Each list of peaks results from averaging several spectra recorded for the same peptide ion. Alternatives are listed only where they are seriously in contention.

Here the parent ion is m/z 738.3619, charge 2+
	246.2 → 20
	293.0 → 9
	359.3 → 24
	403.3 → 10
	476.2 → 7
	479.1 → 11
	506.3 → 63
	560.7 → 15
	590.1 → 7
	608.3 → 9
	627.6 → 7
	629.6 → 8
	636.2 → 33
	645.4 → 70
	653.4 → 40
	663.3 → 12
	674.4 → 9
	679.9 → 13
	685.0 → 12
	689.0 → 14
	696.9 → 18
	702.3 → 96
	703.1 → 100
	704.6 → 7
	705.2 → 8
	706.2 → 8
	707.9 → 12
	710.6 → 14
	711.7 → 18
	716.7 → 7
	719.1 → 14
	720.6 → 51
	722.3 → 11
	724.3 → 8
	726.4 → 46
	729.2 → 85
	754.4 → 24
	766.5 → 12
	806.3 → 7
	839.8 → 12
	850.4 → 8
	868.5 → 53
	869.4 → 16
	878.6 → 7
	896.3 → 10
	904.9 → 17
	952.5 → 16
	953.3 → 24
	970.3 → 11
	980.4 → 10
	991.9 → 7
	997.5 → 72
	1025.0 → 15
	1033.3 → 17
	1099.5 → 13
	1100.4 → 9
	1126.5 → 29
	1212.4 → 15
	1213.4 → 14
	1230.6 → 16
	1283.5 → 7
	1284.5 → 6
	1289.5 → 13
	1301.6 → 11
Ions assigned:
- 246.2: y2 +AR
- 359.3: y3 +I
- 506.3: y4 +F
- 653.4: y5 +F
- 754.4: y6 +T
- 868.5: y7 +N
- 997.5: y8 +E
- 1126.5: y9 +E
- 1289.5: y10 +Y
- 645.4: y10++
- 689.0: y11++ +S
- 479.1: b4
- 608.3: b5 +E
- 722.3: b6 +N
- 970.3: b8 +TF
- 1230.6: b10 +FI
- 1301.6: b11 +A
- 705.2: b6-NH3
- 806.3: b7-NH3
- 952.5: b8-H2O
- 1099.5: b9-H2O
- 1283.5: b11-H2O
- 729.2: parent-H2O++
- 869.4: y7 iso1
- 1100.4: b9-H2O iso1
Peptide call: VSYEENTFFIAR (prob. 0.99)
Modifications: none
Molecular formula: C68H98N16O21
Calculated monoisotopic mass: 1474.7092 Da
Intensity explained: 48%
Bond coverage: 11 of 11
Stretches of unproven order: none

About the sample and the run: This one is from Schizosaccharomyces pombe. Acquired with CID fragmentation. Low-resolution MS/MS; allow 0.5 m/z on fragment masses.